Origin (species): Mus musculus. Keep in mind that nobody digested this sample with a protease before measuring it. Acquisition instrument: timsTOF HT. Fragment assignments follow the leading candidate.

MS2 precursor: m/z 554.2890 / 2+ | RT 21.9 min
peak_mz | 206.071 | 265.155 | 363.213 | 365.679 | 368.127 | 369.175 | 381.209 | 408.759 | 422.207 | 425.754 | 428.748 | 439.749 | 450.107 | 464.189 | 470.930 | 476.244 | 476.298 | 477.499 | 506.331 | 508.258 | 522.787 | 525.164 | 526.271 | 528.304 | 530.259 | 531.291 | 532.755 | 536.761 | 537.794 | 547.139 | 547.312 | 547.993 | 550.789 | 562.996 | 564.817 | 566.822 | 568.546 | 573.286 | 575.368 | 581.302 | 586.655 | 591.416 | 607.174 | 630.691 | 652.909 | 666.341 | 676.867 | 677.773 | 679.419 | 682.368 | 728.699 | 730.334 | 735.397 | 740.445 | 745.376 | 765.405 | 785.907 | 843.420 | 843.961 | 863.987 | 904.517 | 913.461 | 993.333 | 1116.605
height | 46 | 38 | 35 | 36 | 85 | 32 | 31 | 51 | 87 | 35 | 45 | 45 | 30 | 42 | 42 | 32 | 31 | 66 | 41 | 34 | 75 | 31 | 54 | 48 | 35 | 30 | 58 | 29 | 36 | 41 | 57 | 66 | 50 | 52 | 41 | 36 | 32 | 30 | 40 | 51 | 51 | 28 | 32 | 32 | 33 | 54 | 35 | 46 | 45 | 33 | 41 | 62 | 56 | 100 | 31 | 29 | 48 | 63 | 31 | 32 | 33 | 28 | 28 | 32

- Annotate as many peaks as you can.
  265.155 y2, 368.127 b3, 422.207 b7²⁺, 506.331 y4, 730.334 b6, 740.445 y6, 843.420 b7

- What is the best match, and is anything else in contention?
  GM[Oxidation]YPHKLVF
Confidence: 0.85

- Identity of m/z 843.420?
  At m/z 843.420: b7, corresponding to the first 7 residues (GMYPHKL), charge 1+.

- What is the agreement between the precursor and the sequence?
  Error in ppm: +4.7 (calculated m/z 554.2864).